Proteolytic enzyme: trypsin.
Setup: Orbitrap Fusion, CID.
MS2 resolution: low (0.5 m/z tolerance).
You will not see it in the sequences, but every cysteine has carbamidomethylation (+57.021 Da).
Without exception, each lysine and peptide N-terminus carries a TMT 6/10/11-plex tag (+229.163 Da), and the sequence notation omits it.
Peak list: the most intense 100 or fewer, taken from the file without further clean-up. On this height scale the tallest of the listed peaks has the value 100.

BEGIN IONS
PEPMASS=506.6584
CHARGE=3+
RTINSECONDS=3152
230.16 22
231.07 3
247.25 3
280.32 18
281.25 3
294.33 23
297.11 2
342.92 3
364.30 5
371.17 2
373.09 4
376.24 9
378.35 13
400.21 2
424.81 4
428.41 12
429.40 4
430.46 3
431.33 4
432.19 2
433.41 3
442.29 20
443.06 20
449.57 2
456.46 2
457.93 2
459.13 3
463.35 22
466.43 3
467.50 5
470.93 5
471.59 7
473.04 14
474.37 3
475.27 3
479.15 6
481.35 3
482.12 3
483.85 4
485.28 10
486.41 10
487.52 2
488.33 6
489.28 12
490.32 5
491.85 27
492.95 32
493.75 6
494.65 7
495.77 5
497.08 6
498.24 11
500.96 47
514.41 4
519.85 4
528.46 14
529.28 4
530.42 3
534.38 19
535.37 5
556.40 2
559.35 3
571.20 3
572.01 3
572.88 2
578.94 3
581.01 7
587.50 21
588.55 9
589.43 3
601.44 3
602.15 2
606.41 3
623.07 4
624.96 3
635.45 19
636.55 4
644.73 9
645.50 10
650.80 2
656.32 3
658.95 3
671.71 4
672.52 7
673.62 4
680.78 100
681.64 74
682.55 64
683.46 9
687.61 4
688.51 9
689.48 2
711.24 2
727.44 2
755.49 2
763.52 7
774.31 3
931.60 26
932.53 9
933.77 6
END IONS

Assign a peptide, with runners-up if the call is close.
KPAQTASK
Assignment confidence: 99%

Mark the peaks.
376.24 (y1) | 463.35 (y2) | 534.38 (y3) | 635.45 (y4) | 763.52 (y5) | 931.60 (y7) | 587.50 (b1) | 294.33 (b1 2+) | 755.49 (b3) | 378.35 (b3 2+) | 442.29 (b4 2+) | 492.95 (b5 2+) | 528.46 (b6 2+) | 500.96 (parent-H2O 3+) | 535.37 (y3 M+1) | 588.55 (b1 M+1) | 636.55 (y4 M+1) | 932.53 (y7 M+1)

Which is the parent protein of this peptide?
Adenomatous polyposis coli protein (APC, P25054), residues 1593 to 1600.

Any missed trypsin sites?
Missed sites: 0.

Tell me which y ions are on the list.
y1, y2, y3, y4, y5 and y7.

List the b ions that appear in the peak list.
b1, b3, b4, b5 and b6.